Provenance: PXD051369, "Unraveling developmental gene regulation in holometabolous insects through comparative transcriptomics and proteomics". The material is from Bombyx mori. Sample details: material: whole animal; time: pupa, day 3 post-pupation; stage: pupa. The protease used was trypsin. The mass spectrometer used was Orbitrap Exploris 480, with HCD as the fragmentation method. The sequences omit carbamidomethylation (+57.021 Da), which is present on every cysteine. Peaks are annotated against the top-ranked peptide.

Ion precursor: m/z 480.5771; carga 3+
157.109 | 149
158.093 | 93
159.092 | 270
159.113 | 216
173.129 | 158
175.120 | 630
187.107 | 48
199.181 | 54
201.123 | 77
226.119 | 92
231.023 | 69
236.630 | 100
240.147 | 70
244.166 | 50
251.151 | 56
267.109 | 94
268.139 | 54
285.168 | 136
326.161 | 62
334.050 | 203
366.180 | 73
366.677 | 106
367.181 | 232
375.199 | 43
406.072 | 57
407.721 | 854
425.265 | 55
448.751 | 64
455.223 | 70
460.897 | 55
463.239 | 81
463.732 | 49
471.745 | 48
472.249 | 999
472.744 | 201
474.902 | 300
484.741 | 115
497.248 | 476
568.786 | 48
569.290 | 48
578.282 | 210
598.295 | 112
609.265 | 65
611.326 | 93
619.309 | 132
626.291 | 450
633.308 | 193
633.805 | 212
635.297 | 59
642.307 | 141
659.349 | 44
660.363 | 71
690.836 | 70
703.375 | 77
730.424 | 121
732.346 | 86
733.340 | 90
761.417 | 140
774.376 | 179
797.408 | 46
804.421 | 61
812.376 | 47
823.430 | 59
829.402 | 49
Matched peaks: 175.120 y1; 375.199 y3; 472.249 y4; 236.630 y4++; 407.721 y6++; 578.282 y9++; 642.307 y10++; 285.168 b2; 497.248 b4; 626.291 b5; 812.376 b6; 484.741 b7++; 568.786 b9++; 633.308 b10++; 157.109 y1-H2O; 158.093 y1-NH3; 455.223 y4-NH3; 611.326 y5-NH3; 797.408 y6-NH3; 463.239 y7-H2O++; 463.732 y7-NH3++; 633.805 y10-NH3++; 268.139 b2-NH3; 609.265 b5-NH3; 598.295 a5; 474.902 prec-NH3+++; 226.119 int(QP); 159.092 immonium W; 569.290 b9++ M+1
Best match: RQPDEWRPAER (0.99)
Elemental formula: C61H94N22O19
Cleavages seen: 9 of 10
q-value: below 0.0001
Neutral mass: 1438.709 Da